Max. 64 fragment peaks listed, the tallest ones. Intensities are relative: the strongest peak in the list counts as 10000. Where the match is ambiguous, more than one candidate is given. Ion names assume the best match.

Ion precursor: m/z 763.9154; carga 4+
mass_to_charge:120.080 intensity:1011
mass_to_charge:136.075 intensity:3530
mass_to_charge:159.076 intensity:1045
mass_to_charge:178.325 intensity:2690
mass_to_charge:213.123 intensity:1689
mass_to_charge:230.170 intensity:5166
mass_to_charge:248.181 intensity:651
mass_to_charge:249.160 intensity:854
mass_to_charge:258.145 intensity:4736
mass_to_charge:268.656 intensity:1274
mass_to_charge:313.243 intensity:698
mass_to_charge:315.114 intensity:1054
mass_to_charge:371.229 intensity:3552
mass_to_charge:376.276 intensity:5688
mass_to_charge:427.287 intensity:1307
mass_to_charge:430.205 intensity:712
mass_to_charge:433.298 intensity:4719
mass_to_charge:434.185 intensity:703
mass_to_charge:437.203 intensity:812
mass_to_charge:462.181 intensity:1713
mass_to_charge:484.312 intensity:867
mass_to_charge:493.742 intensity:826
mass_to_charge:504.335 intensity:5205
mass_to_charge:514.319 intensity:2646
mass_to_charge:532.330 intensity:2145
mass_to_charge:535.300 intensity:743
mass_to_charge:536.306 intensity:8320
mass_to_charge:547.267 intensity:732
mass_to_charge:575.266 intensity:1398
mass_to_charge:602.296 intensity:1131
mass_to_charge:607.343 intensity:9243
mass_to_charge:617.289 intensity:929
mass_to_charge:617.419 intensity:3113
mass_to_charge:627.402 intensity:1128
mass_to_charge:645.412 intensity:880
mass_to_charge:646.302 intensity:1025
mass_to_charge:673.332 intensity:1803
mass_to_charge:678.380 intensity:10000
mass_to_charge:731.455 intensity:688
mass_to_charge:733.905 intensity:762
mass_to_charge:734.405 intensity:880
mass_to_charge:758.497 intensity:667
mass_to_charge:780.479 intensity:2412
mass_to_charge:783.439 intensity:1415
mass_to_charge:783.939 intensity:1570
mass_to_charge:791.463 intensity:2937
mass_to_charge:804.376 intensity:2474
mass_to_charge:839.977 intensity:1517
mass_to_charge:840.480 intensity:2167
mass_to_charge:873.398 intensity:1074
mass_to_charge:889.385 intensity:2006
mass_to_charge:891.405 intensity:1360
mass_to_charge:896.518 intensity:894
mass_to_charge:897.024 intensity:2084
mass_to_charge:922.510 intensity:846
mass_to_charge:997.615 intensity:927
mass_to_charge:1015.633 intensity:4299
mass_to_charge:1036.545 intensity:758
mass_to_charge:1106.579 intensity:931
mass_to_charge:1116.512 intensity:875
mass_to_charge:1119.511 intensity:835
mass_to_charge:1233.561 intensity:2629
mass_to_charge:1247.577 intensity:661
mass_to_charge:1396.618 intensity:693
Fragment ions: 376.28: y1 +K(tmt); 536.31: y2 +C(cam); 268.66: y2++; 607.34: y3 +A; 678.38: y4 +A; 791.46: y5 +L; 922.51: y6 +M; 1036.55: y7 +N; 159.08: b2 +SA; 258.15: b3 +V; 371.23: b4 +L; 484.31: b5 +I; 1015.63: b8 +SSK(tmt); 997.62: b8-H2O; 315.11: internal-PGC(cam); 462.18: internal-PGC(cam)F; 514.32: internal-SSK(tmt)-H2O; 532.33: internal-SSK(tmt); 575.27: internal-PGC(cam)FI; 645.41: internal-ISSK(tmt); 646.30: internal-PGC(cam)FIA; 120.08: imm(F); 230.17: cleaved tag
Likeliest peptide: SAVLISSK(tmt)PGC(cam)FIAGADINMLAAC(cam)K(tmt) [99%]
Molecular formula: C128[13C]8H228N32[15N]2O38S3 | Matched intensity: 53% | Bond coverage: 12 of 24 | Neutral mass: 3051.632 Da

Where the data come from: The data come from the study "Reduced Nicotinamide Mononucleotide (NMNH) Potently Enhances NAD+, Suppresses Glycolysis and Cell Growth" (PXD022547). Species of origin: Homo sapiens. Recorded for this sample: material: cultured cells. Proteins were proteolysed with trypsin. Spectra were recorded on Orbitrap Fusion Lumos using HCD fragmentation.